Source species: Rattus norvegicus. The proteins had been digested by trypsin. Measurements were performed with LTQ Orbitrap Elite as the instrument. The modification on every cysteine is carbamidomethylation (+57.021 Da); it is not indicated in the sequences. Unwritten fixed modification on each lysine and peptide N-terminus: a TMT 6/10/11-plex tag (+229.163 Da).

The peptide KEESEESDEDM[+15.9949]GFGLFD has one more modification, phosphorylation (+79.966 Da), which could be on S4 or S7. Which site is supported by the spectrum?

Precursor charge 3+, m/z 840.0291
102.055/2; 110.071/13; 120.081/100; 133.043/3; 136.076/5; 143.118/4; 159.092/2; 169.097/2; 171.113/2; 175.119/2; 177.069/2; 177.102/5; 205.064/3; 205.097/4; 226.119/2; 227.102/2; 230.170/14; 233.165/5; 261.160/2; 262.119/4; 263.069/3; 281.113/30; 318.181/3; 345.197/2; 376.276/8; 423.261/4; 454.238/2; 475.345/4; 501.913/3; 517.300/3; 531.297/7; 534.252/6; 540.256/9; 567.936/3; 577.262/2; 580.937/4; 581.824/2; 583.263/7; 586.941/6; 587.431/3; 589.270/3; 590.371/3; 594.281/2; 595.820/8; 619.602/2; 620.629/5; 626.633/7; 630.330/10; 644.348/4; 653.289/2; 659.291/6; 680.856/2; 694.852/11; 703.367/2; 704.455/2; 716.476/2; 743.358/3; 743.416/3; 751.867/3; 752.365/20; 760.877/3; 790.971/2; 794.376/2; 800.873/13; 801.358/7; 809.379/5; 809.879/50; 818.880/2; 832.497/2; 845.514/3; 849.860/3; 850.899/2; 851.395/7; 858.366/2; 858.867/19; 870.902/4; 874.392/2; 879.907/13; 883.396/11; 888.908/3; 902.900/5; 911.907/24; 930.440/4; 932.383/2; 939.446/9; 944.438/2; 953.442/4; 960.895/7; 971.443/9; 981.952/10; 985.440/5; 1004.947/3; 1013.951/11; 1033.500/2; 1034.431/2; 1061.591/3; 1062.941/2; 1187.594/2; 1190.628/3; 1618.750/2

The modification is located at S7, i.e. KEESEES[+79.9663]DEDM[+15.9949]GFGLFD. When tested against b5^2 at 531.297, b6^2 at 595.820 and b5 at 1061.591, the placement at S7 holds and the placement at S4 does not.

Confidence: 99%
Ions assigned: 281.113 y2, 587.431 b1, 716.476 b2, 845.514 b3, 423.261 b3^2, 1061.591 b5, 531.297 b5^2, 1190.628 b6, 595.820 b6^2, 801.358 b9^2, 858.867 b10^2, 932.383 b11^2, 960.895 b12^2, 1034.431 b13^2, 1062.941 b14^2, 630.330 b7-H3PO4^2, 752.365 b9-H3PO4^2, 1618.750 b10-H3PO4, 809.879 b10-H3PO4^2, 849.860 b10-H2O^2, 883.396 b11-H3PO4^2, 911.907 b12-H3PO4^2, 985.440 b13-H3PO4^2, 1013.951 b14-H3PO4^2, 143.118 internal-GL-CO, 171.113 internal-GL, 177.069 internal-M[+15.9949]G-CO, 177.102 internal-GF-CO, 205.064 internal-M[+15.9949]G, 205.097 internal-GF, 233.165 internal-LF-CO, 261.160 internal-LF, 262.119 internal-GFG, 263.069 internal-DM[+15.9949], 318.181 internal-FGL, 102.055 immonium E, 120.081 immonium F, 230.170 cleaved tag